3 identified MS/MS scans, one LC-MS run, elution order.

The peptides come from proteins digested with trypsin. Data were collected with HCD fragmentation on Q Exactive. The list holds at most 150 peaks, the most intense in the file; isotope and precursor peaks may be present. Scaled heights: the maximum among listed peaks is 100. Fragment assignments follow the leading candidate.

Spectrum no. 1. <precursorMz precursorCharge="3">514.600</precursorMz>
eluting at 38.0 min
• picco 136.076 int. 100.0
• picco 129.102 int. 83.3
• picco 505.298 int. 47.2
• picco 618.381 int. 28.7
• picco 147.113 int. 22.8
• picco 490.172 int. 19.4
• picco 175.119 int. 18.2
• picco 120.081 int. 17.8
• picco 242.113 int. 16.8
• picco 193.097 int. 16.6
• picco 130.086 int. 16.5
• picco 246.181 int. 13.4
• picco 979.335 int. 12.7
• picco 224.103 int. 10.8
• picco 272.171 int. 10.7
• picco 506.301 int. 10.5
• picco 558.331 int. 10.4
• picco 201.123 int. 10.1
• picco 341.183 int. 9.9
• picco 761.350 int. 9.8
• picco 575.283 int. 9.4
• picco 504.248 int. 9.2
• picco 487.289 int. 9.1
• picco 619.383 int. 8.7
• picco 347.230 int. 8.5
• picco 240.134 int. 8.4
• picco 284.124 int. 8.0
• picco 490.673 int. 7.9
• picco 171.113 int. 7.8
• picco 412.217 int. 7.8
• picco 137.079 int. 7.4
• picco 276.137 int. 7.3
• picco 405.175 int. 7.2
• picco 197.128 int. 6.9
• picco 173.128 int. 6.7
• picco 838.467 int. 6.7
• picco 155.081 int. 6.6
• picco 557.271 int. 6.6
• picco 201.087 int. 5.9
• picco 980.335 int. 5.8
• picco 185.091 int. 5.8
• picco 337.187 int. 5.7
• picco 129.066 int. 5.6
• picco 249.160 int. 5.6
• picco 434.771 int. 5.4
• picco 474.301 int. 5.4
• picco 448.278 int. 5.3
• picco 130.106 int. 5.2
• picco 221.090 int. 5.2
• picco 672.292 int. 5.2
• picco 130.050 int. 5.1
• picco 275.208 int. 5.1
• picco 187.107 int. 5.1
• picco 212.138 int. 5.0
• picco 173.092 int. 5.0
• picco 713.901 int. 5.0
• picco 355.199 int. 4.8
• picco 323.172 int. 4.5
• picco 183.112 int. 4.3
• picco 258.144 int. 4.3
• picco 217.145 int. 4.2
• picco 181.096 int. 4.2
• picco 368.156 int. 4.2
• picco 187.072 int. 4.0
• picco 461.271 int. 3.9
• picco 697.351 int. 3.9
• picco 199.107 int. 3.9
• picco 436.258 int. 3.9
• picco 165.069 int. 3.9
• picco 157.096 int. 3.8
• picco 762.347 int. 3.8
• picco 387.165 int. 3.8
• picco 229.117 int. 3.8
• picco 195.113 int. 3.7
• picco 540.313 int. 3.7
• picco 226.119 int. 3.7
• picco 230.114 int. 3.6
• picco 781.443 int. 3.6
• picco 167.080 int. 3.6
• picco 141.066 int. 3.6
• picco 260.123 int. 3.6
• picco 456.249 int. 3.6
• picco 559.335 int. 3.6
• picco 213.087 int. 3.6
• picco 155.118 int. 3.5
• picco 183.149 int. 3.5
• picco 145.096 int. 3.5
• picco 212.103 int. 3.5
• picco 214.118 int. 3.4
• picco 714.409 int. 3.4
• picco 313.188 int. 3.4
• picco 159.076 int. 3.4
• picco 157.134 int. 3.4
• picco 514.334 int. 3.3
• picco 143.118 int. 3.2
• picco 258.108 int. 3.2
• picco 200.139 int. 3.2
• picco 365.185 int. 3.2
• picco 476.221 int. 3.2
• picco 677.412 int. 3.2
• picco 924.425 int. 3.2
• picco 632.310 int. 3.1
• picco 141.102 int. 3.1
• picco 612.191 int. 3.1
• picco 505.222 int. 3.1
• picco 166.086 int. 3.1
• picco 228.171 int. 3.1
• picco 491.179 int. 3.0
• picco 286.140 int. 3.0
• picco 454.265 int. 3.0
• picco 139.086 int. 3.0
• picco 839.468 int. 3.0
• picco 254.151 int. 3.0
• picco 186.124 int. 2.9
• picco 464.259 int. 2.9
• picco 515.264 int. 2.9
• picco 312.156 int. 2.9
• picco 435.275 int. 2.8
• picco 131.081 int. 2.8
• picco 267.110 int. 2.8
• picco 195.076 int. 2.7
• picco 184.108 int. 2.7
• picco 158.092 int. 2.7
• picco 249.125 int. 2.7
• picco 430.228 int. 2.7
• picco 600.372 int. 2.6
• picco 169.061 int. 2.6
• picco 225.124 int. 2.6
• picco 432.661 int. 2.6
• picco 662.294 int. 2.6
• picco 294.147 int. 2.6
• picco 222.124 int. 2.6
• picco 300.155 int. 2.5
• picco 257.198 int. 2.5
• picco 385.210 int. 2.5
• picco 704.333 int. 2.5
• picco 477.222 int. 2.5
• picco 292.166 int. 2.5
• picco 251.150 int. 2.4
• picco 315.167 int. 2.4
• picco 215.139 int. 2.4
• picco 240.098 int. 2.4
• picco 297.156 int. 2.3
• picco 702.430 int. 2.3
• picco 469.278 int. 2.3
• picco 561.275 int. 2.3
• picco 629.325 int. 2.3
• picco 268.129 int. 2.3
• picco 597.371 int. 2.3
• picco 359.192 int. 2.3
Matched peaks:
147.113	y1+
246.181	y2+
347.230	y3+
448.278	y4+
505.298	y5+
618.381	y6+
781.443	y7+
838.467	y8+
276.137	b2+
504.248	b4+
575.283	b5+
704.333	b6+
761.350	b7+
129.102	y1-H2O+
130.086	y1-NH3+
228.171	y2-H2O+
487.289	y5-H2O+
600.372	y6-H2O+
212.138	b2-CH4SO+
341.183	b3-CH4SO+
387.165	b3-H2O+
557.271	b5-H2O+
697.351	b7-CH4SO+
240.098	internal AEG-H2O
242.113	internal GTT-H2O
258.108	internal AEG
260.123	internal GTT
300.155	internal EVA
359.192	internal GTTV
136.076	imm(Y)
130.106	y1-H2O+ M+1
137.079	imm(Y) M+1
506.301	y5+ M+1
619.383	y6+ M+1
762.347	b7+ M+1
839.468	y8+ M+1
Best candidate: M(ox)KEVAEGYLGTTVK
Est. probability: 99%

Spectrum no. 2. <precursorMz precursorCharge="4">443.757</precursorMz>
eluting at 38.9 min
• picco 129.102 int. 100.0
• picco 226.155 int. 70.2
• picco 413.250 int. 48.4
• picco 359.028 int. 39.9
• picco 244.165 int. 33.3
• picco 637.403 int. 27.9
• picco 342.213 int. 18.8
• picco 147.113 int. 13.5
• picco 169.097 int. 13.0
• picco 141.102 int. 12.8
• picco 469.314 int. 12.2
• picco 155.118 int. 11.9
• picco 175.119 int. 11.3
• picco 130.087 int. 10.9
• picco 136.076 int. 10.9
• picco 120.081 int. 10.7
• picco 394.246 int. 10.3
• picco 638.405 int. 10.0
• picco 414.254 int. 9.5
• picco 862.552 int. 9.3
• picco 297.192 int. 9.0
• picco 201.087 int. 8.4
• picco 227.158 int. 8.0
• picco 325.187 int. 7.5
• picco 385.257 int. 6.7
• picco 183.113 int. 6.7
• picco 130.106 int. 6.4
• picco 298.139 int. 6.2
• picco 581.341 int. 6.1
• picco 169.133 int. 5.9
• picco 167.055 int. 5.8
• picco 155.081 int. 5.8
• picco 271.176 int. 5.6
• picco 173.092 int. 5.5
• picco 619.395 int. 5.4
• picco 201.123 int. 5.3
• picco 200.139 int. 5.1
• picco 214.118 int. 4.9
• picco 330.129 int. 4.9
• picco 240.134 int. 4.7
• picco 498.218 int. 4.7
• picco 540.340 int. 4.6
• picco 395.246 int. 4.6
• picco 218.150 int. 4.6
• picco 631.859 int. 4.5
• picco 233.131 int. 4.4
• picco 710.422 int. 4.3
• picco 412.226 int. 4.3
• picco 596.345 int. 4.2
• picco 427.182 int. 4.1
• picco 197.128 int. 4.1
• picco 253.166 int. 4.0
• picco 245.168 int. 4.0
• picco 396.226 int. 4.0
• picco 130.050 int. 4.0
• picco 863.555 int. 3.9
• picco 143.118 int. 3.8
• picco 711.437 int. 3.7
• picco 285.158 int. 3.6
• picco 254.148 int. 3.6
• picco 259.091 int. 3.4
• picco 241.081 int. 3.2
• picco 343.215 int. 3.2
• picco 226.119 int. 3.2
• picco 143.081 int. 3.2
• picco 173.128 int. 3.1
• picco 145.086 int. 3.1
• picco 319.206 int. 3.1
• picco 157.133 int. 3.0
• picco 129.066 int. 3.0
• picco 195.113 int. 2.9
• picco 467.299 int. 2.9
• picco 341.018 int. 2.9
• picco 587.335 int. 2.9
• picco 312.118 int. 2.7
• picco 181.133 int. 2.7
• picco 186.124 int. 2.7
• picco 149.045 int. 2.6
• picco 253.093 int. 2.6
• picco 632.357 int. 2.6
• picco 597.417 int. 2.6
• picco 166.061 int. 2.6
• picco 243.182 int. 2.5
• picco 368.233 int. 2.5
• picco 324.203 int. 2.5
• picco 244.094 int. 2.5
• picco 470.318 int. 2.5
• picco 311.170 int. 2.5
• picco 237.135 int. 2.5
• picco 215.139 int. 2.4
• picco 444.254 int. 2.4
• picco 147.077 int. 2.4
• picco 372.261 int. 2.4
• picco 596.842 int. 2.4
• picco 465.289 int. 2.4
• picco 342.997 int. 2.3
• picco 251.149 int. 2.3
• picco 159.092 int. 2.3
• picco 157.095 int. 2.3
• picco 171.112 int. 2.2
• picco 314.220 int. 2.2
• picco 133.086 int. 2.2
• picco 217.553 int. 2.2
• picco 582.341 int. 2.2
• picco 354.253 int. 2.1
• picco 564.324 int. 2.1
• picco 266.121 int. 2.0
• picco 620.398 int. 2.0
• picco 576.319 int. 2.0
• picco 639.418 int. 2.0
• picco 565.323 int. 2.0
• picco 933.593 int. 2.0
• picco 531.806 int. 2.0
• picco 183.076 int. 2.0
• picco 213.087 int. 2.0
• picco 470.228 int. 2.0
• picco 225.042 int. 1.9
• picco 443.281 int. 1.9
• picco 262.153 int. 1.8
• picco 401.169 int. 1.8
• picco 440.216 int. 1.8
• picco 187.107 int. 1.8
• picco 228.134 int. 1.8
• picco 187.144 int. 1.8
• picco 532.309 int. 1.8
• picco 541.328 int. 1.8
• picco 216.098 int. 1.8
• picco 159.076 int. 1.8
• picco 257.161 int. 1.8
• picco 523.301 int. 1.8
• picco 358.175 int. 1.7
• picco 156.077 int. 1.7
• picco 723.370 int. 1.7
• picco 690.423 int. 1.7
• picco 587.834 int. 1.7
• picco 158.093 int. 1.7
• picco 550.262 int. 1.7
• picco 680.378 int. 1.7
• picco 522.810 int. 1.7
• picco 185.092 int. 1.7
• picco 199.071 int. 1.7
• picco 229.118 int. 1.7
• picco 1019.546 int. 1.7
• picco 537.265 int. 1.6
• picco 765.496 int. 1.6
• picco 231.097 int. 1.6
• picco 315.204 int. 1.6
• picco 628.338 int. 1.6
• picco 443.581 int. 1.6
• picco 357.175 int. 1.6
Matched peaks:
147.113	y1+
244.165	y2+
372.261	y3+
469.314	y4+
637.403	y6+
319.206	y6++
765.496	y7+
862.552	y8+
933.593	y9+
467.299	y9++
596.345	y11++
631.859	y12++
680.378	y13++
200.139	b2+
271.176	b3+
342.213	b4+
413.250	b5+
581.341	b7+
129.102	y1-H2O+
130.087	y1-NH3+
226.155	y2-H2O+
354.253	y3-H2O+
522.810	y10-H2O++
523.301	y10-NH3++
587.335	y11-H2O++
183.113	b2-NH3+
253.166	b3-H2O+
254.148	b3-NH3+
324.203	b4-H2O+
325.187	b4-NH3+
396.226	b5-NH3+
243.182	a3+
314.220	a4+
385.257	a5+
214.118	internal AAA
240.134	internal AAP
285.158	internal AAAA
297.192	internal APK
298.139	internal PAE
311.170	internal AAAP
312.118	internal AEE-H2O
330.129	internal AEE
394.246	internal APKP
401.169	internal AEEA
427.182	internal PAEE
498.218	internal PAEEA
619.395	internal PKPAPK
130.106	y1-H2O+ M+1
227.158	y2-H2O+ M+1
245.168	y2+ M+1
343.215	b4+ M+1
395.246	internal APKP M+1
414.254	b5+ M+1
470.318	y4+ M+1
582.341	b7+ M+1
587.834	y11-H2O++ M+1
596.842	y11++ M+1
620.398	internal PKPAPK M+1
632.357	y12++ M+1
638.405	y6+ M+1
863.555	y8+ M+1
Best candidate: KAAAAPAEEAPKPAPKPK
Est. probability: 99%

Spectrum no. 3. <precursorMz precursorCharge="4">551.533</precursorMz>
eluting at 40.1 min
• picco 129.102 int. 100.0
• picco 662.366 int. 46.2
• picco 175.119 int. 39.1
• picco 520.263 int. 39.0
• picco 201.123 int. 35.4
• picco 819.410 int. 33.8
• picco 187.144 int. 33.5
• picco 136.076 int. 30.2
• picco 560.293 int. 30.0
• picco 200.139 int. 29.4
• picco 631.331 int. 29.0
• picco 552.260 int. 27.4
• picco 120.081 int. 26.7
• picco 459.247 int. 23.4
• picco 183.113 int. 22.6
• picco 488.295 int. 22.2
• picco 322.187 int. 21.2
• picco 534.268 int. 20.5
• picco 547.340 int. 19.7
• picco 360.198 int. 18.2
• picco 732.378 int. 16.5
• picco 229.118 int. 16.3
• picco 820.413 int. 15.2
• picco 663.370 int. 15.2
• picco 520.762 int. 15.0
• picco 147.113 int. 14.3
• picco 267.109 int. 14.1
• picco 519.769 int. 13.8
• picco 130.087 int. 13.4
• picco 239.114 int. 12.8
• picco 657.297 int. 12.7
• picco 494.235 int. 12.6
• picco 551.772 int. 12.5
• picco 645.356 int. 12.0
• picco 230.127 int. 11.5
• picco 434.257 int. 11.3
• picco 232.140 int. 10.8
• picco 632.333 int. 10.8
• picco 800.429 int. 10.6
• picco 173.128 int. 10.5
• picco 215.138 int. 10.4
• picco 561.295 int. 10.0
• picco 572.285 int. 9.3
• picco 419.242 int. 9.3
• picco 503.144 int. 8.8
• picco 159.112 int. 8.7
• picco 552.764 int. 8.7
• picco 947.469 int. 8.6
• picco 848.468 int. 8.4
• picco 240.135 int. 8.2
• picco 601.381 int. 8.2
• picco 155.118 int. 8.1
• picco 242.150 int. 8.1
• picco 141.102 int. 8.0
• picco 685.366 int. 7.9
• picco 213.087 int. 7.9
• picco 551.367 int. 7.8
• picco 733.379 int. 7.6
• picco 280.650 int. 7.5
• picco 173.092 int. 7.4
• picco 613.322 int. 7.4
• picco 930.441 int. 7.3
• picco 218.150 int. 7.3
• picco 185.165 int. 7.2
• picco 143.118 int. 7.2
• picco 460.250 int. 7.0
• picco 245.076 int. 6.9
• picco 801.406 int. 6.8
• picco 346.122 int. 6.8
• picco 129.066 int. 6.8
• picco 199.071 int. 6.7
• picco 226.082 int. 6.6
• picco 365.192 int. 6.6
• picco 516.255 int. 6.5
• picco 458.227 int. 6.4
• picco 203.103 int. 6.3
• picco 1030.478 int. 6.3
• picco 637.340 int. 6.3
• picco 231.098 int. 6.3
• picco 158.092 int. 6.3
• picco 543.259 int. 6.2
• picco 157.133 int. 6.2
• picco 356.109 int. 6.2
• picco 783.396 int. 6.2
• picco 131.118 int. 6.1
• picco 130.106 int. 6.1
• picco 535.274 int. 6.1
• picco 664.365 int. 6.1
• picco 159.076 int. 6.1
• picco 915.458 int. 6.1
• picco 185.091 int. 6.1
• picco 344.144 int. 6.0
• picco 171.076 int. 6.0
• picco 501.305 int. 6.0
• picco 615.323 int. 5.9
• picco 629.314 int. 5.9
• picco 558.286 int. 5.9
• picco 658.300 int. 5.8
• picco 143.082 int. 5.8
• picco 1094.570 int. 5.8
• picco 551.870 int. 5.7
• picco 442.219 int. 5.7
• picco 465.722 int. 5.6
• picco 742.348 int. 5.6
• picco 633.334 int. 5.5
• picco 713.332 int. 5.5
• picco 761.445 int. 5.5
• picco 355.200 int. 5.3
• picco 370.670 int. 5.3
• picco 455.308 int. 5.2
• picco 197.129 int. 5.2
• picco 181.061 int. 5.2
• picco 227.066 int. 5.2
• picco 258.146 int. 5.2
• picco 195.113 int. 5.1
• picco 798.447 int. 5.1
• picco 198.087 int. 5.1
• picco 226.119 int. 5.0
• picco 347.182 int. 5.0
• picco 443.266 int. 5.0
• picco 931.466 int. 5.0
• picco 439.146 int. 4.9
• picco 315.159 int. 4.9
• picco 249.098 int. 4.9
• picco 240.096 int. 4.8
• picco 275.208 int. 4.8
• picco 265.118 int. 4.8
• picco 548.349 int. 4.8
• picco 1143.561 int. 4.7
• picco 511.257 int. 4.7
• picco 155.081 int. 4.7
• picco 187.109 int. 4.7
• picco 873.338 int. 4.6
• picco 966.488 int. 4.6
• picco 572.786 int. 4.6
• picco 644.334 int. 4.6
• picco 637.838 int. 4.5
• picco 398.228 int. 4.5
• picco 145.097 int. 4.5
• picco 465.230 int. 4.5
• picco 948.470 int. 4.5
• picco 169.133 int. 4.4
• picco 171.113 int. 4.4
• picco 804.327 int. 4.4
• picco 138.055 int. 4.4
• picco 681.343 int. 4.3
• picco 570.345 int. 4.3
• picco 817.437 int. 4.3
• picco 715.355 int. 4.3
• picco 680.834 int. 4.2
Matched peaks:
175.119	y1+
322.187	y2+
459.247	y3+
230.127	y3++
560.293	y4+
280.650	y4++
631.331	y5+
732.378	y6+
819.410	y7+
947.469	y8+
229.118	b2+
344.144	b3+
798.447	b7+
1143.561	b10+
572.285	b10++
158.092	y1-NH3+
442.219	y3-NH3+
715.355	y6-NH3+
801.406	y7-H2O+
930.441	y8-NH3+
465.230	y8-H2O++
465.722	y8-NH3++
201.123	a2+
346.122	internal TED
455.308	internal LRGK
120.081	imm(F)
460.250	y3+ M+1
561.295	y4+ M+1
572.786	b10++ M+1
632.333	y5+ M+1
633.334	y5+ M+2
733.379	y6+ M+1
820.413	y7+ M+1
948.470	y8+ M+1
Best candidate: LDDLRGKTEDLQSTATHFR
Est. probability: 99%